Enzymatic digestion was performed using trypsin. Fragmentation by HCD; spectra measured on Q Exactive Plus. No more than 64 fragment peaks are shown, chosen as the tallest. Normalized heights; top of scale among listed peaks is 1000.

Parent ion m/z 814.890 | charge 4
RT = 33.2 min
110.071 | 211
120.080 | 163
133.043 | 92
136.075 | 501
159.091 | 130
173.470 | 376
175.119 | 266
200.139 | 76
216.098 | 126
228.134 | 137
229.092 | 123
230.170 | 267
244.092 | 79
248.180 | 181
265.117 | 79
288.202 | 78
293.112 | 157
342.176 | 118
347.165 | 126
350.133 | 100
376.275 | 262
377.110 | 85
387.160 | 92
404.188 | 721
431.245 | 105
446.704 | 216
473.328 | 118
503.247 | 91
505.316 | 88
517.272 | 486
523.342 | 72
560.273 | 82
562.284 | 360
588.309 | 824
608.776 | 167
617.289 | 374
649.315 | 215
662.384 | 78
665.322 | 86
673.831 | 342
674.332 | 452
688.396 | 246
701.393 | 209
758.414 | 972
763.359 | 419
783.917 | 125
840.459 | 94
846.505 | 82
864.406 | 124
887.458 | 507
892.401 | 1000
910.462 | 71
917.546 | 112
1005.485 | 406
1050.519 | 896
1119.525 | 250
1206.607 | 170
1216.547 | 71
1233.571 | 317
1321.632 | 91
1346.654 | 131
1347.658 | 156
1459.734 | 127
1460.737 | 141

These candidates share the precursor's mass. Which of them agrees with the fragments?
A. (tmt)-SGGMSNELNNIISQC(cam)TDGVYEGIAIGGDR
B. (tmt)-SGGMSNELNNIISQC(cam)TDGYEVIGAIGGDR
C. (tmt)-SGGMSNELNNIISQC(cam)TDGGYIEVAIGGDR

A, (tmt)-SGGMSNELNNIISQC(cam)TDGVYEGIAIGGDR.

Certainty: 0.99
Identified fragments: 133.04 [imm(C(cam))] | 136.08 [imm(Y)] | 175.12 [y1] | 200.14 [internal LN-CO] | 216.10 [internal SQ] | 228.13 [internal LN] | 229.09 [internal NN] | 230.17 [whole tag] | 244.09 [internal NE] | 265.12 [internal YE-CO] | 293.11 [internal YE] | 342.18 [internal LNN] | 347.17 [y3] | 350.13 [internal YEG] | 377.11 [internal C(cam)TD] | 387.16 [y4-NH3] | 404.19 [y4] | 431.25 [b3] | 517.27 [y5] | 562.28 [b4] | 588.31 [y6] | 649.32 [b5] | 701.39 [y7] | 758.41 [y8] | 763.36 [b6] | 864.41 [a7] | 887.46 [y9] | 892.40 [b7] | 1005.49 [b8] | 1050.52 [y10] | 1119.53 [b9] | 1206.61 [y12] | 1216.55 [b10-NH3] | 1233.57 [b10] | 1321.63 [y13] | 1346.65 [b11] | 1347.66 [b11 M+1] | 1459.73 [b12] | 1460.74 [b12 M+1]